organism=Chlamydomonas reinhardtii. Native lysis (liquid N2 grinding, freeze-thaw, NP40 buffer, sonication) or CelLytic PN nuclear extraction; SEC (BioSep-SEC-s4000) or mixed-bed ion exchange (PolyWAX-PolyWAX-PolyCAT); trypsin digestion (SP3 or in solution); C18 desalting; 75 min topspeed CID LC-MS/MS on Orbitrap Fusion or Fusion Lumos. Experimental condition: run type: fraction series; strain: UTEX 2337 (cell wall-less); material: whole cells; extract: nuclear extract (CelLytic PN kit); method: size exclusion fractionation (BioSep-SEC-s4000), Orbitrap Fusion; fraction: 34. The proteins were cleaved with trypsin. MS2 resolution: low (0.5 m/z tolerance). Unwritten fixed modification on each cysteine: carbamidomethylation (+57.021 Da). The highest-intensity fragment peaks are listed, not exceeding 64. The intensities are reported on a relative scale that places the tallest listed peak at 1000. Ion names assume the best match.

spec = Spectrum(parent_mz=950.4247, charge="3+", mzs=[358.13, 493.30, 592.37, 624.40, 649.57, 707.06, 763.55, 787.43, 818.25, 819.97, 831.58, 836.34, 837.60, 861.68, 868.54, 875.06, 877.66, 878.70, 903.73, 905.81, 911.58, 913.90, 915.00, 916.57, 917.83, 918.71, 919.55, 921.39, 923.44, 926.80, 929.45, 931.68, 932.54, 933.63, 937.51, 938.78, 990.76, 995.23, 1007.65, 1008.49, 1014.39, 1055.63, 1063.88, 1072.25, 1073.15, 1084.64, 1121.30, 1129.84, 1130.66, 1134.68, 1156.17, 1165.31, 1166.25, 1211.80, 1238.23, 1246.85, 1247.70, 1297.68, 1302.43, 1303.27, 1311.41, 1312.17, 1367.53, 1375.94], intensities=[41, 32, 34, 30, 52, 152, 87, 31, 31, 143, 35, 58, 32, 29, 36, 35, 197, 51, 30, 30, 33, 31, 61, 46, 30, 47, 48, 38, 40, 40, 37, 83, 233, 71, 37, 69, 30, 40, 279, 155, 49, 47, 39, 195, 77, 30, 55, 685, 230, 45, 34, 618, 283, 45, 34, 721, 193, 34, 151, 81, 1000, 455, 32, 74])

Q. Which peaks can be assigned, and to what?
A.
624.40,y5
787.43,y6
1055.63,y8
1297.68,y11
707.06,y12++
763.55,y13++
819.97,y14++
877.66,y15++
1007.65,y17++
1072.25,y18++
1129.84,y19++
1165.31,y20++
1246.85,y21++
1311.41,y22++
358.13,b3
836.34,b7
818.25,b7-H2O
1302.43,y22-H2O++ or y22-NH3++

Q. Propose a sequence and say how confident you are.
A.
1) VEEYADEIFDLLDNGAHMYFCGLK (0.99)

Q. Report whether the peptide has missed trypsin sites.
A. Missed cleavages: none.

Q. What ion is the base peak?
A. It is y22++ at m/z 1311.41: the last 22 residues (EYADEIFDLLDNGAHMYFCGLK), charge 2+.